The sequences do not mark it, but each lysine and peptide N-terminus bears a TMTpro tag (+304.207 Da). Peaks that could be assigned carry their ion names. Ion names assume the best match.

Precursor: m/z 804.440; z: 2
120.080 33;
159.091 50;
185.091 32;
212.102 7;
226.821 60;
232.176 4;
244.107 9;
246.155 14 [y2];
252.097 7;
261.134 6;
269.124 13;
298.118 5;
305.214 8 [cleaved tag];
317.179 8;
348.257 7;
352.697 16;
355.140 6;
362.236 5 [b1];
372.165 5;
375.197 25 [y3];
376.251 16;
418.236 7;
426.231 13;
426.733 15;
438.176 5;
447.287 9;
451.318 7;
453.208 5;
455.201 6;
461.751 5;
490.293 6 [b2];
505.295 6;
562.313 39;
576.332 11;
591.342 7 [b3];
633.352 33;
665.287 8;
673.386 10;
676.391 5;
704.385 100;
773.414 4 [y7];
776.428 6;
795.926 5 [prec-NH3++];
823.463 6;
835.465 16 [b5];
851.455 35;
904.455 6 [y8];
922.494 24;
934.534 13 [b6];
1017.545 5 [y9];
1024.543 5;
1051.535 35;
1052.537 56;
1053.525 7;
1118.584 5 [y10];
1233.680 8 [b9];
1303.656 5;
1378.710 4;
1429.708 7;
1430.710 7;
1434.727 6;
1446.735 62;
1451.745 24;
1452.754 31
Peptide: GQTLMVLADEAR
Assignment confidence: 90%
Other contenders: none in contention
Modifications: only the fixed ones | Formula: C62[13C]7H119N17[15N]2O22S | Intensity explained: 13% | Bond coverage: 8 of 11 | Source protein: Copper-transporting ATPase copA (copA, Q6ML02) | Order taken from the database: L7-D9, A11-R12

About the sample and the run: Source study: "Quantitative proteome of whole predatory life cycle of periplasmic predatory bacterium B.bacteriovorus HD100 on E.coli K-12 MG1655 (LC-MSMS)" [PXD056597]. The biological material was derived from Bdellovibrio bacteriovorus HD100. Conditions of this sample: strain: HD100 and K-12 MG1655; material: cell pellet; genotype: wild type; medium: Ca/HEPES buffer. The peptides come from proteins digested with trypsin. Measurements were performed with Orbitrap Fusion Lumos as the instrument.